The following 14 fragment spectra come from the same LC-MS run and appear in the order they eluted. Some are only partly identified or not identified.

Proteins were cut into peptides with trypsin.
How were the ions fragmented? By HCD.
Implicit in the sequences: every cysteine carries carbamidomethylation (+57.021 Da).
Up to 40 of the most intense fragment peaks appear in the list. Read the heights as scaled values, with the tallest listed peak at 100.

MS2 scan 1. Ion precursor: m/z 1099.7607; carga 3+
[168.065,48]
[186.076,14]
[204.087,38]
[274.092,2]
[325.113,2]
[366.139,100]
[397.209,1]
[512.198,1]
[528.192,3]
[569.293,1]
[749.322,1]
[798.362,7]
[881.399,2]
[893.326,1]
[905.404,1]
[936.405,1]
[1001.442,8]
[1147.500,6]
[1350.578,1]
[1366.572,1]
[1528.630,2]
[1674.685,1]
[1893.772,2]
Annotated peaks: 168.065 ox HexNAc-2H2O | 186.076 ox HexNAc-H2O | 204.087 ox HexNAc | 366.139 ox HexHexNAc | 397.209 y(3) | 512.198 ox HexHexNAcFuc | 528.192 ox Hex2HexNAc | 569.293 y(5) | 798.362 Y0 | 1001.442 Y1 | 1147.500 Y1+Fuc | 1350.578 Y2+Fuc | 1366.572 Y3 | 1528.630 Y4
Peptide: N[Glycan:HexNAc6Hex7Fuc1]DTASYK
Estimated confidence: 90%
Alternative assignments: none found
Modifications: an N-glycan of composition HexNAc6Hex7Fuc1 on N1
Elemental formula: C129H209N15O83

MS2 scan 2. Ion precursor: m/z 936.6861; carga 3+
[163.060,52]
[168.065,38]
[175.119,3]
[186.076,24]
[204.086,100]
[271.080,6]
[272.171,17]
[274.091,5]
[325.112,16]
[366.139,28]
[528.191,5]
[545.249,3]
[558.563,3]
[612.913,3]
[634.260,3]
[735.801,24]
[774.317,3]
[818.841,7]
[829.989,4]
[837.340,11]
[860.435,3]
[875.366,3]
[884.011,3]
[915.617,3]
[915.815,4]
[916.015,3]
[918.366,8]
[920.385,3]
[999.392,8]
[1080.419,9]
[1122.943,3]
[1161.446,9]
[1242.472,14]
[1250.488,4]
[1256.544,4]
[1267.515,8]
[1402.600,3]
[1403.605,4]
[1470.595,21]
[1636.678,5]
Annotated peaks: 168.065 ox HexNAc-2H2O | 186.076 ox HexNAc-H2O | 204.086 ox HexNAc | 366.139 ox HexHexNAc | 528.191 ox Hex2HexNAc | 545.249 y(4) | 558.563 Y2^3 | 634.260 Y0^2 | 735.801 Y1^2 | 774.317 y(7) | 837.340 Y2^2 | 875.366 y(8) | 918.366 Y3^2 | 999.392 Y4^2 | 1080.419 Y5^2 | 1267.515 Y0 | 1470.595 Y1
Peptide: MNFTGGDTCHK plus an N-glycan near 1541 Da; its composition is open
Estimated confidence: 90%
Alternative assignments: none found

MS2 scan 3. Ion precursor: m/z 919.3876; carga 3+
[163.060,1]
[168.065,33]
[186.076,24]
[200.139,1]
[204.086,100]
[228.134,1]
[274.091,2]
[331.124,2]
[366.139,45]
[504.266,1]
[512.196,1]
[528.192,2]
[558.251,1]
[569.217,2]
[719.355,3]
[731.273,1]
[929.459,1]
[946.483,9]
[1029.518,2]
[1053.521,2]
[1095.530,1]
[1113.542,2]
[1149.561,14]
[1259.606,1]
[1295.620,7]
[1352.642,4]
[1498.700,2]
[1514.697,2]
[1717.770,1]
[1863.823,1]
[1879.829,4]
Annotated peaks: 168.065 ox HexNAc-2H2O | 186.076 ox HexNAc-H2O | 200.139 a(2) | 204.086 ox HexNAc | 228.134 b(2) | 331.124 internal-SQD | 366.139 ox HexHexNAc | 504.266 y(4) | 512.196 ox HexHexNAcFuc | 528.192 ox Hex2HexNAc | 558.251 b(5) | 719.355 y(6) | 946.483 Y0 | 1149.561 Y1 | 1295.620 Y1+Fuc | 1352.642 Y2 | 1498.700 Y2+Fuc | 1514.697 Y3
Peptide: N[Glycan:HexNAc5Hex4Fuc1]ISQDLEK
Estimated confidence: 90%
Alternative assignments: none found
Modifications: an N-glycan of composition HexNAc5Hex4Fuc1 on N1
Elemental formula: C109H182N16O65

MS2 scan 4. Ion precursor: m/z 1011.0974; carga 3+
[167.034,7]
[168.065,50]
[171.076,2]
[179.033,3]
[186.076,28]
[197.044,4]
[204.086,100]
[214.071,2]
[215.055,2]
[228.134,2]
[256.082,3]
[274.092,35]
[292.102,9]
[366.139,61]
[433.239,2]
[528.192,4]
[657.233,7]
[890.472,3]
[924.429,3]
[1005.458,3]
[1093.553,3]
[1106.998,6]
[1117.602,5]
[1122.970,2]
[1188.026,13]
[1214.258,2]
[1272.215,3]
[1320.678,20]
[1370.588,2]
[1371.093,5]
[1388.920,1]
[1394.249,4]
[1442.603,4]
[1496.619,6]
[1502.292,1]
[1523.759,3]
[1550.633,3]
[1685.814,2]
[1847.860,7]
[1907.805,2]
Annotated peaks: 168.065 ox HexNAc-2H2O | 186.076 ox HexNAc-H2O | 204.086 ox HexNAc | 228.134 b(2) | 274.092 ox NeuAc-H2O | 292.102 ox NeuAc | 366.139 ox HexHexNAc | 433.239 y(4) | 528.192 ox Hex2HexNAc | 657.233 ox HexHexNAcNeuAc | 890.472 y(8) | 924.429 Y4^2 | 1005.458 Y5^2 | 1117.602 Y0 | 1320.678 Y1 | 1523.759 Y2 | 1685.814 Y3 | 1847.860 Y4
Peptide: VQPFN[Glycan:HexNAc4Hex5NeuAc1]VTQGK
Estimated confidence: 90%
Alternative assignments: none found
Modifications: an N-glycan of composition HexNAc4Hex5NeuAc1 on N5
Elemental formula: C123H199N19O68

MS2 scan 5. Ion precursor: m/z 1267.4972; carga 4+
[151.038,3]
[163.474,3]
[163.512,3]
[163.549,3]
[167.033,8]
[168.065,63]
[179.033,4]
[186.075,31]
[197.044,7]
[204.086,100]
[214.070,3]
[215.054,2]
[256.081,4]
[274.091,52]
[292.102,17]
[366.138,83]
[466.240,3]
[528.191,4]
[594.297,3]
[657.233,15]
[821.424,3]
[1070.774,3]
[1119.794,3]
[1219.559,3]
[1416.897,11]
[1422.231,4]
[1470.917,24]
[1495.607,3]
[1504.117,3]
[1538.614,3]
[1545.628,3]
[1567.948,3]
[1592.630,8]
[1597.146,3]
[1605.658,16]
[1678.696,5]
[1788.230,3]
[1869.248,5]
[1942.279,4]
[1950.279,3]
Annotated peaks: none made
Peptide: unidentified

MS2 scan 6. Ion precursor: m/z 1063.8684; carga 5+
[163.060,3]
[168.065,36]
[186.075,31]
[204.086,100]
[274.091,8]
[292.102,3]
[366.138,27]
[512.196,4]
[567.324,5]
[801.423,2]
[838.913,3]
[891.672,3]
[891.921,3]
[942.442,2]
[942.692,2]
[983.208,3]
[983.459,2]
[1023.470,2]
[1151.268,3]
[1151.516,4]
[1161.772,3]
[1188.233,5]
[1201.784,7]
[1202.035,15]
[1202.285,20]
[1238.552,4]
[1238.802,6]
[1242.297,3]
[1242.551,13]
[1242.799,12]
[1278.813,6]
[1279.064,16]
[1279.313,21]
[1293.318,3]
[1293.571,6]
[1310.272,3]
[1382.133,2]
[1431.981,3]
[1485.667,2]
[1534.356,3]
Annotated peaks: none made
Peptide: unidentified

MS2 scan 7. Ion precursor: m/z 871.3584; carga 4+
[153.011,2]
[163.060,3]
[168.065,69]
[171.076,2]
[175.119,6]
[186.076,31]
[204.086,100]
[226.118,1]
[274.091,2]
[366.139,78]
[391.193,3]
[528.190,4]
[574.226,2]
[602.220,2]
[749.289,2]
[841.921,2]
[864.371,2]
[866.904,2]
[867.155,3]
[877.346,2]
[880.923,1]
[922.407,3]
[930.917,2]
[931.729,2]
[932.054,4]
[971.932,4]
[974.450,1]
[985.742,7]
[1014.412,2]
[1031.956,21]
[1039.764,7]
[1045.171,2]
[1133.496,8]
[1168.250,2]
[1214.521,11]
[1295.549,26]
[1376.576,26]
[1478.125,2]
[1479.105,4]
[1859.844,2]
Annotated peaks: 168.065 ox HexNAc-2H2O | 175.119 y(1) | 186.076 ox HexNAc-H2O | 204.086 ox HexNAc | 366.139 ox HexHexNAc | 391.193 y(3) | 528.190 ox Hex2HexNAc | 574.226 a(5) | 602.220 b(5) | 749.289 b(6) | 877.346 b(7) | 1014.412 b(8) | 1031.956 Y1^2 | 1133.496 Y2^2 | 1214.521 Y3^2 | 1295.549 Y4^2 | 1376.576 Y5^2 | 1859.844 Y0
Peptide: SFDDHFQHLLN[Glycan:HexNAc4Hex5]DSER
Estimated confidence: 90%
Alternative assignments: none found
Modifications: an N-glycan of composition HexNAc4Hex5 on N11
Elemental formula: C142H216N28O73

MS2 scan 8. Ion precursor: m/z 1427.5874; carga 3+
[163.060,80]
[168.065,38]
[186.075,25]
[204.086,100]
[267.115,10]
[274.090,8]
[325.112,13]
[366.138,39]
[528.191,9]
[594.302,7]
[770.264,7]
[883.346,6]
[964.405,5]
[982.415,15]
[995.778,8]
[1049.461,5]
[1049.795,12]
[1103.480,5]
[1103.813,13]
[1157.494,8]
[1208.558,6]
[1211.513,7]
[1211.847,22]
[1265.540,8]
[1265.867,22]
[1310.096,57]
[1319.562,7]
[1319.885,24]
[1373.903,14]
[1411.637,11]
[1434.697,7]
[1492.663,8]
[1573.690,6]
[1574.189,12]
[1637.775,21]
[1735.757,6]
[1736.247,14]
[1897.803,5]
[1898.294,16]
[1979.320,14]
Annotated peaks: 168.065 ox HexNAc-2H2O | 186.075 ox HexNAc-H2O | 204.086 ox HexNAc | 267.115 a(2) | 366.138 ox HexHexNAc | 528.191 ox Hex2HexNAc | 594.302 y(4) | 770.264 b(7) | 883.346 b(8) | 964.405 b(9)-H2O | 982.415 b(9) | 1049.461 Y4^3 | 1049.795 Y4^3 M+1 | 1103.480 Y5^3 | 1103.813 Y5^3 M+1 | 1208.558 Y0^2 | 1310.096 Y1^2 | 1411.637 Y2^2 | 1434.697 y(12) | 1492.663 Y3^2 | 1573.690 Y4^2 | 1574.189 Y4^2 M+1
Peptide: MYSEGSDIVPQSNETALHYFK plus an N-glycan near 1865 Da; its composition is open
Estimated confidence: 90%
Alternative assignments: none found

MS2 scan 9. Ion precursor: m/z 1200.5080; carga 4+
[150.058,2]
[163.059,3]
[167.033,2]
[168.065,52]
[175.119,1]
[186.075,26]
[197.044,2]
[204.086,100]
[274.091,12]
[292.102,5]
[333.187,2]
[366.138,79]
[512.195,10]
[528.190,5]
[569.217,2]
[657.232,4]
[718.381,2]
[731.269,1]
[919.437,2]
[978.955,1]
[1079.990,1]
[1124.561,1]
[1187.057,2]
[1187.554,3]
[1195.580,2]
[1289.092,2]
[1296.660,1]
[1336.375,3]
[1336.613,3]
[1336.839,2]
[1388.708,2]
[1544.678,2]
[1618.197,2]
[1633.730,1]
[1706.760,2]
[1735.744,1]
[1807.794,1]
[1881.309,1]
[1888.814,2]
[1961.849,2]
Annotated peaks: none made
Peptide: unassigned

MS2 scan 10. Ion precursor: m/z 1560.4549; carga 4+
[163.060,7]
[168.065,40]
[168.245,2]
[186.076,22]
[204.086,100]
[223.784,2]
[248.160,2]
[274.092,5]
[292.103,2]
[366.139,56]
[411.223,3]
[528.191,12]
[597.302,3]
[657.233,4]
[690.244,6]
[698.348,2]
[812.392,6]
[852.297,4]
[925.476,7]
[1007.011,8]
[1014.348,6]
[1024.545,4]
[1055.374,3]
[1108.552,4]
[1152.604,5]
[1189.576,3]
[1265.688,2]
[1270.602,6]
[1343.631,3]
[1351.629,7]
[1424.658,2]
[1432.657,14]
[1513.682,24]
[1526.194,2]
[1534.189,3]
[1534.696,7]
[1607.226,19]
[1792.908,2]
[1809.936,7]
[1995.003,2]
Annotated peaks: none made
Peptide: unknown

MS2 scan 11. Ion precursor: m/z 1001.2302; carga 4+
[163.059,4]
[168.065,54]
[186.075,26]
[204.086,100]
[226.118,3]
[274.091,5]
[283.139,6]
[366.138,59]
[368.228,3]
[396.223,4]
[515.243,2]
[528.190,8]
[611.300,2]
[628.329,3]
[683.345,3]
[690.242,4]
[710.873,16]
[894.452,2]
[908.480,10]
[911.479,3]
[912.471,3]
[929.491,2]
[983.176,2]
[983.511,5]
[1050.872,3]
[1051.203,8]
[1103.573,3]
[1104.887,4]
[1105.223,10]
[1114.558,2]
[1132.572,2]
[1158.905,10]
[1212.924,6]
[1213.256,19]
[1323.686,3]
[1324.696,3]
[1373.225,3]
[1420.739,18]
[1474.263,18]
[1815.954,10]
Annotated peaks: 168.065 ox HexNAc-2H2O | 186.075 ox HexNAc-H2O | 204.086 ox HexNAc | 226.118 internal-PQ | 283.139 internal-PQG | 366.138 ox HexHexNAc | 396.223 internal-IPQG | 515.243 b(5) | 528.190 ox Hex2HexNAc | 611.300 b(6)-NH3 | 628.329 b(6) | 683.345 y(6) | 710.873 y(13)^2 | 908.480 y(17)^2 | 911.479 b(9)-H2O | 912.471 b(9)-NH3 | 929.491 b(9) | 983.176 Y1^3 | 983.511 Y1^3 M+1 | 1050.872 Y2^3 | 1051.203 Y2^3 M+1 | 1104.887 Y3^3 | 1105.223 Y3^3 M+1 | 1158.905 Y4^3 | 1212.924 Y5^3 | 1213.256 Y5^3 M+1 | 1323.686 y(12) | 1324.696 b(13) | 1420.739 y(13) | 1474.263 Y1^2 | 1815.954 y(17)
Peptide: IADTNITSIPQGLPPSLTELHLDGNK plus an N-glycan near 1257 Da; its composition is open
Estimated confidence: 90%
Alternative assignments: none found

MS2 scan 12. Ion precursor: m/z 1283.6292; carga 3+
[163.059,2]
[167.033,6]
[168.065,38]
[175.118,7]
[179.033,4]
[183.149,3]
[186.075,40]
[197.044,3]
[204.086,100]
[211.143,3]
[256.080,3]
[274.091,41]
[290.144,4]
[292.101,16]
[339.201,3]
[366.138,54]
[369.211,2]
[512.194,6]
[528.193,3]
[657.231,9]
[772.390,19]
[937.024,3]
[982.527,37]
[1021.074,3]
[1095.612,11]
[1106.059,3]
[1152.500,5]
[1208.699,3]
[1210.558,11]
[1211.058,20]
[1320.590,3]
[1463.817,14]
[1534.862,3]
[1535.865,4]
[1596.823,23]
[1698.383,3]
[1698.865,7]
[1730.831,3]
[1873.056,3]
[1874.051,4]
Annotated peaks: none made
Peptide: no confident match

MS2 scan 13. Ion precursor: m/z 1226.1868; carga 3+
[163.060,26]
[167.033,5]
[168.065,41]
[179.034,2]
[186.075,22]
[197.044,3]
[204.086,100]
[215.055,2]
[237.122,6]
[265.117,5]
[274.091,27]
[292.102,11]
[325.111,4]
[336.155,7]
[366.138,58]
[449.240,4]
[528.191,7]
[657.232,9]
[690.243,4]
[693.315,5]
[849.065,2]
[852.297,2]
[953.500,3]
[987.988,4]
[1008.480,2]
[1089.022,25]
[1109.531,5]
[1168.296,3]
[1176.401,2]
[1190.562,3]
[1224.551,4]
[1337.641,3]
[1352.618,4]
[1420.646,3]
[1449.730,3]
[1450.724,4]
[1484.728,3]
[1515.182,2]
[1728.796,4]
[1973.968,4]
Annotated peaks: 168.065 ox HexNAc-2H2O | 186.075 ox HexNAc-H2O | 204.086 ox HexNAc | 237.122 a(2) | 265.117 b(2) | 336.155 b(3) | 366.138 ox HexHexNAc | 449.240 b(4) | 528.191 ox Hex2HexNAc | 953.500 b(8) | 1089.022 Y1^2 | 1190.562 Y2^2 | 1352.618 Y4^2 | 1484.728 b(13) | 1973.968 Y0
Peptide: TYAIYDLLDTAMINNSR carrying about 1703 Da of N-glycan of unsettled composition
Estimated confidence: 90%
Alternative assignments: none found

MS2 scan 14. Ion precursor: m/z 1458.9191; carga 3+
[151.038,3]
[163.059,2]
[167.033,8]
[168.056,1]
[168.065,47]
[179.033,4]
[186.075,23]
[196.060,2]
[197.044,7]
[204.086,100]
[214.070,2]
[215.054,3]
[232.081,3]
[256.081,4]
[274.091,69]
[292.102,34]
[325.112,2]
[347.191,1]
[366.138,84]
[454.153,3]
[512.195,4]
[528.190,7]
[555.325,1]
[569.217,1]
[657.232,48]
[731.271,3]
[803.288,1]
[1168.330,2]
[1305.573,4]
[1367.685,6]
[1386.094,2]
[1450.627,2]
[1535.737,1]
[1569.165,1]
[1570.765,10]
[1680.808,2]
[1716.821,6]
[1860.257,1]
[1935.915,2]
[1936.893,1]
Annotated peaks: none made
Peptide: unidentified